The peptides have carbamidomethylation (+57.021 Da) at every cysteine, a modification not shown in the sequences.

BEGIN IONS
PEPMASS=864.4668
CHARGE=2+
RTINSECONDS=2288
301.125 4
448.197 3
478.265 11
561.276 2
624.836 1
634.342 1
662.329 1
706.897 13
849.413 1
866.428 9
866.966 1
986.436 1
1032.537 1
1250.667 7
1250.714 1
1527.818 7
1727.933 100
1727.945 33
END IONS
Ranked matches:
- SLDPAIVRPVSDPFSK (0.90)
Modifications: none
Chemical formula: C78H126N20O24
Mass error: -3.7 ppm
Taxon: Caulobacter vibrioides
Residues the ladder does not order: S1-L2, P4-V7, R8-D12, P13-K16
Peak labels:
mz,ion
478.27,y4
1032.54,y9
706.90,y13^2
1527.82,y14
1250.67,b12
1727.93,precursor

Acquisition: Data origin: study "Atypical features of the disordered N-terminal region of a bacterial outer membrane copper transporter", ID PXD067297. Species of origin: Caulobacter vibrioides NA1000. Sample conditions: strain: NA1000; medium: PYE. Peptides were produced with trypsin as the protease. Instrument: timsTOF Pro.